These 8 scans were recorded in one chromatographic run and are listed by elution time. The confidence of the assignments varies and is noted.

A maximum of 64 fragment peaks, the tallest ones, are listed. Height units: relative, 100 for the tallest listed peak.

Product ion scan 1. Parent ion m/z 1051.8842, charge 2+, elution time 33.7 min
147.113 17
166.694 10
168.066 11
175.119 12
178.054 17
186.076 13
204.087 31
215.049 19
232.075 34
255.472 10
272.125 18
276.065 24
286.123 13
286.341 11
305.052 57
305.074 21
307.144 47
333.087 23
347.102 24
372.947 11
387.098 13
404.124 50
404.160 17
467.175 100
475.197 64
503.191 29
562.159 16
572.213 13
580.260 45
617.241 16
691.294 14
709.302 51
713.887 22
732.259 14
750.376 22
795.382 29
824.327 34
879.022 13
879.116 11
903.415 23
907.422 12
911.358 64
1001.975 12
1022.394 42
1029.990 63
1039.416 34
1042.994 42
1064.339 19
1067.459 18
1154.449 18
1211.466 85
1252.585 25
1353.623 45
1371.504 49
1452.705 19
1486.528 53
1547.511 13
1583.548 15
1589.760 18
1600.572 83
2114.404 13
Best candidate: AC(cam)N(deam)GVNDC(cam)GDQSDELC(cam)C(cam)K (99%)
Formula: C77H123N25O36S4
Share of listed intensity explained: 61%
Cleavages seen: 16 of 17
Fragment annotation:
147.113  y1
307.144  y2
467.175  y3
580.260  y4
709.302  y5
824.327  y6
911.358  y7
1039.416  y8
1154.449  y9
1211.466  y10
1371.504  y11
1486.528  y12
1600.572  y13
232.075  b2
347.102  b3
404.124  b4
503.191  b5
617.241  b6
732.259  b7
1064.339  b10
691.294  y5-H2O
1022.394  y8-NH3
1583.548  y13-NH3
387.098  b4-NH3
475.197  a5
272.125  internal N(deam)GV
276.065  internal C(cam)N(deam)
333.087  internal C(cam)N(deam)G

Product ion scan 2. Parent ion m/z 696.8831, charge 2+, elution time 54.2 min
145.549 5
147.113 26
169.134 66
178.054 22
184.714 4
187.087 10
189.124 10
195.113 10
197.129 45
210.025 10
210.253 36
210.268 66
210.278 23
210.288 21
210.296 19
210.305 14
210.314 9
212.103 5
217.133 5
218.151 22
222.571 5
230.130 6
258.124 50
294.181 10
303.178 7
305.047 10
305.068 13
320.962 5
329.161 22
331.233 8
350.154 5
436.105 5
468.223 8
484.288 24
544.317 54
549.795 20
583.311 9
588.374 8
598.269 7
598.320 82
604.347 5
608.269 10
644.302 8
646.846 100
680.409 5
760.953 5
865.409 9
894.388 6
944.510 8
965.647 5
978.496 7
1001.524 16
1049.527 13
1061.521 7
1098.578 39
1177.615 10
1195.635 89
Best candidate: VPPPGPSGDGSLLAK picked at isotope +1 (99%)
Formula: C62H102N16O20
Share of listed intensity explained: 50%
Cleavages seen: 9 of 14
Fragment annotation:
147.113  y1
218.151  y2
331.233  y3
588.374  y6
944.510  y10
1001.524  y11
1098.578  y12
549.795  y12 2+
1195.635  y13
598.320  y13 2+
646.846  y14 2+
197.129  b2
294.181  b3
1061.521  b12
1177.615  y13-H2O
169.134  a2
195.113  internal PP

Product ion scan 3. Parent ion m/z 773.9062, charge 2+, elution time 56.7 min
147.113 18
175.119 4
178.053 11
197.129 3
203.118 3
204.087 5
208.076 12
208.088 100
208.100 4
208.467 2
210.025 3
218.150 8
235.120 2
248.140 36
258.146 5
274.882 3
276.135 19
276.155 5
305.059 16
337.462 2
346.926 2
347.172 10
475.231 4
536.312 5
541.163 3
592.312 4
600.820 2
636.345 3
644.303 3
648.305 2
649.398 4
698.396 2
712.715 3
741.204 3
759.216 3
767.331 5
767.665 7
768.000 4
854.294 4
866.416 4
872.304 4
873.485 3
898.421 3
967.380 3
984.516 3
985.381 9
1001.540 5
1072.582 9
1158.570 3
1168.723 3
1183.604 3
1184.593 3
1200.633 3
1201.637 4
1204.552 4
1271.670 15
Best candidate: (cam)-AFAQAQSHIFIEK (70%)
Fragment annotation:
147.113  y1
276.155  y2
536.312  y4
649.398  y5
873.485  y7
1001.540  y8
1072.582  y9
1200.633  y10
600.820  y10 2+
636.345  y11 2+
276.135  b2
347.172  b3
475.231  b4
898.421  b8
1158.570  b10
1271.670  b11
258.146  y2-H2O
984.516  y8-NH3
1183.604  y10-NH3
592.312  y10-NH3 2+
248.140  a2
1201.637  y10 13C

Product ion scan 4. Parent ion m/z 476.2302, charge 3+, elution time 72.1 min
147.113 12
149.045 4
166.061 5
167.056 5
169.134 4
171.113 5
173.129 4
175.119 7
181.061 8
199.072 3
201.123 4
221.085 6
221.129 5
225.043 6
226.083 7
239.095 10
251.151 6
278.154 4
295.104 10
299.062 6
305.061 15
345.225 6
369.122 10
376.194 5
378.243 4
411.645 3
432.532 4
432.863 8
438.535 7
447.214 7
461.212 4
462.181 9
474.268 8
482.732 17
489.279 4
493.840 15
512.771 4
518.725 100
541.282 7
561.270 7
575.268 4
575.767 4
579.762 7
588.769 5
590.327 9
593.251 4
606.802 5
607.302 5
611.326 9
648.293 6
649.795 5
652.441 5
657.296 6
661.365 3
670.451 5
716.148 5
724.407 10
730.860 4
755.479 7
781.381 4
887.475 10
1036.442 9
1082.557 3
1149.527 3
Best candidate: IHYLLNEDIMK, carrying a calcium ion in place of two protons (+37.947 Da) at an undetermined site (90%)
Fragment annotation:
147.113  y1
278.154  y2
588.769  y9 2+
657.296  y10 2+
438.535  y10 3+
251.151  b2
461.212  b7 2+
1036.442  b8
518.725  b8 2+
1149.527  b9
575.268  b9 2+
579.762  y9-H2O 2+
648.293  y10-H2O 2+
575.767  b9 2+ 13C

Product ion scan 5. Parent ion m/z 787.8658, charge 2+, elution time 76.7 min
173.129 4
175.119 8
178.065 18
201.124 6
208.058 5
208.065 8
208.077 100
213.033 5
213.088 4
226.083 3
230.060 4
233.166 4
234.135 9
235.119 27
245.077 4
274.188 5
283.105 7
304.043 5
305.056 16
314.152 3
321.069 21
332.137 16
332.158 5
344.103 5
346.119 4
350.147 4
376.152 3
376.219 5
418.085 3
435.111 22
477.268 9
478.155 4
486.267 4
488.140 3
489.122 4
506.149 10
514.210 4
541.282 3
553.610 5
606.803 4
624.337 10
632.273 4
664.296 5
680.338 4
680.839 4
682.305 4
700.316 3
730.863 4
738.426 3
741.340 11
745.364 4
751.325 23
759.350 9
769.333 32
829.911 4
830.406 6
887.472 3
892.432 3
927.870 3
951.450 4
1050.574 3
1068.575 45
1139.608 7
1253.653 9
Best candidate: C(cam)C(cam)NAPSFLFTTQK picked at isotope +1 (99%)
Formula: C68H104N18O21S2
Share of listed intensity explained: 28%
Cleavages seen: 7 of 12
Fragment annotation:
376.219  y3
477.268  y4
624.337  y5
486.267  y8 2+
1068.575  y9
1139.608  y10
1253.653  y11
321.069  b2
435.111  b3
506.149  b4
418.085  b3-NH3
488.140  b4-H2O
489.122  b4-NH3
478.155  a4
314.152  internal PSF-H2O
332.158  internal PSF
346.119  internal C(cam)NA

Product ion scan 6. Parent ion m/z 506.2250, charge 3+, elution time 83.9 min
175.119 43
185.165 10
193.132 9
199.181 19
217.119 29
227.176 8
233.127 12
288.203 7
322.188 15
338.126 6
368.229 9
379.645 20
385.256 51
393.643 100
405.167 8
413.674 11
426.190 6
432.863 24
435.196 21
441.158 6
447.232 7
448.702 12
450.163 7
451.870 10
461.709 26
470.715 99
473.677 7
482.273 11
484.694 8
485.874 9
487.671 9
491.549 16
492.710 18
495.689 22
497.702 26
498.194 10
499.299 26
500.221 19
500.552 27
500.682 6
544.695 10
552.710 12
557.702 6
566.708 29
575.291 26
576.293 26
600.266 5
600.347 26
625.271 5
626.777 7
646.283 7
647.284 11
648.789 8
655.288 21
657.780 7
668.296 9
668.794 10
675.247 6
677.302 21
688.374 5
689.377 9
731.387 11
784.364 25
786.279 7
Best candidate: YGPFGPEMTNPLR with a calcium ion in place of two protons (+37.947 Da) (unlocalised) (90%)
Fragment annotation:
175.119  y1
288.203  y2
385.256  y3
193.132  y3 2+
499.299  y4
600.347  y5
731.387  y6
600.266  y10 2+
648.789  y11 2+
432.863  y11 3+
677.302  y12 2+
451.870  y12 3+
786.279  b7
368.229  y3-NH3
482.273  y4-NH3
668.296  y12-H2O 2+
668.794  y12-NH3 2+
500.221  parent-H2O 3+
500.552  parent-NH3 3+

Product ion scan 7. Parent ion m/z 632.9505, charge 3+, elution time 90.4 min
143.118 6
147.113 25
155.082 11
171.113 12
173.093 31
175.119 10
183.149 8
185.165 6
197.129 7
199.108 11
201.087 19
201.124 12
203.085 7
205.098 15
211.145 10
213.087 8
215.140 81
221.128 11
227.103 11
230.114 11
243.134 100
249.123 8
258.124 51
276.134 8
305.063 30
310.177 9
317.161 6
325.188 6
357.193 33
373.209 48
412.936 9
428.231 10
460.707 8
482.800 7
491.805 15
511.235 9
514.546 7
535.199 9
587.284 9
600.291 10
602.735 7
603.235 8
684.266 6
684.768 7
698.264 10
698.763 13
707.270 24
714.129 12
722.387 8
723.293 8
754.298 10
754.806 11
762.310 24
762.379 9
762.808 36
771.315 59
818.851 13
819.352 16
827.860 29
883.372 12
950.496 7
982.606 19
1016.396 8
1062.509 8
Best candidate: LEIPLNSDFQDNYYK with a calcium ion in place of two protons (+37.947 Da) (unlocalised) (40%)
Fragment annotation:
147.113  y1
310.177  y2
587.284  y4
771.315  y12 2+
514.546  y12 3+
827.860  y13 2+
243.134  b2
762.310  y12-H2O 2+
762.808  y12-NH3 2+
818.851  y13-H2O 2+
819.352  y13-NH3 2+
883.372  y14-H2O 2+
215.140  a2
325.188  internal PLN

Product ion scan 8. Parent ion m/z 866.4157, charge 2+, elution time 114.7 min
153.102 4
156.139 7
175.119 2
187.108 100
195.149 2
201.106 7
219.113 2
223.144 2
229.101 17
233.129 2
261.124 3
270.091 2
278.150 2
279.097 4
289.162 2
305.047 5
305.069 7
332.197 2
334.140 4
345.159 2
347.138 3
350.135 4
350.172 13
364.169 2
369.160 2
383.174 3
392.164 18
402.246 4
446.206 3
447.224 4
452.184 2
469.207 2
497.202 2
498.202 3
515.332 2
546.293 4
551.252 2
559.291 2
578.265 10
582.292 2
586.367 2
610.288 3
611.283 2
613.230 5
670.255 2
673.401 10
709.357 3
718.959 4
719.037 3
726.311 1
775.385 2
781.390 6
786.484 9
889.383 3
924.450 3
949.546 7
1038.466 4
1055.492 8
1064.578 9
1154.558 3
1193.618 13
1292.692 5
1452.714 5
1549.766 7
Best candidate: YDAFLVTNMVPMYPA (99%)
Formula: C81H118N16O22S2
Share of listed intensity explained: 60%
Cleavages seen: 10 of 14
Fragment annotation:
187.108  y2
350.172  y3
578.265  y5
279.097  b2
350.135  b3
497.202  b4
610.288  b5
709.357  b6
924.450  b8
1055.492  b9
1154.558  b10
1038.466  b9-NH3
469.207  a4
582.292  a5
201.106  internal PM-CO
219.113  internal AF
229.101  internal PM
233.129  internal YP-CO
261.124  internal YP
332.197  internal AFL
334.140  internal DAF
345.159  internal NMV
347.138  internal TNM
392.164  internal PMY
446.206  internal VTNM
447.224  internal DAFL

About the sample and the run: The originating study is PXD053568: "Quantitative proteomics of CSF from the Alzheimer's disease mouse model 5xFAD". The sample is from Mus musculus. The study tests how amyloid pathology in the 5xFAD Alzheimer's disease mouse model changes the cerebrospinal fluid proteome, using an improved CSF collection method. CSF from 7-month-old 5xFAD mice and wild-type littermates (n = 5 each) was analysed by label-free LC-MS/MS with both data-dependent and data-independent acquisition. Sample conditions: material: cerebrospinal fluid. Proteins were subjected to digestion with trypsin. Measured on Q Exactive HF (HCD).